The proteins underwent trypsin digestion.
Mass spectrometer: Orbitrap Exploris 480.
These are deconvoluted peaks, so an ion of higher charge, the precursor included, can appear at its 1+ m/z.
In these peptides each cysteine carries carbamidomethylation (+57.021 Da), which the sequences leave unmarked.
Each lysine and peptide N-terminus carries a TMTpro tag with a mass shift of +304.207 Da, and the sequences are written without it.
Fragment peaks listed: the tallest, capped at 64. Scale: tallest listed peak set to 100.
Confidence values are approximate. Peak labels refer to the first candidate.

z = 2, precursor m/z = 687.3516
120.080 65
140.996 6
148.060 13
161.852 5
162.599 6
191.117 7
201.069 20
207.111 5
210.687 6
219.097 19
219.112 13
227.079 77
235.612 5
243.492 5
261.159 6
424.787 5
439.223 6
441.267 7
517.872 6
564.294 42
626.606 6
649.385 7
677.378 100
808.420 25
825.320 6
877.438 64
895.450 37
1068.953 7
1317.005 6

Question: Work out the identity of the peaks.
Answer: y1 +E at 148.060; y2 +A at 219.097; b3 +GDS at 564.294; b4 +I at 677.378; b5 +M at 808.420; b6 +S at 895.450; b6-H2O at 877.438; a4 at 649.385; int(FA-CO) at 191.117; int(FA) at 219.112; int(LF) at 261.159; immonium F at 120.080

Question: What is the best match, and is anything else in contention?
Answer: GDSIMSLFAE [99%]

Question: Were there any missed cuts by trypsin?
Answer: Count: 0.

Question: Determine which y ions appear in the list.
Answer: y1 and y2.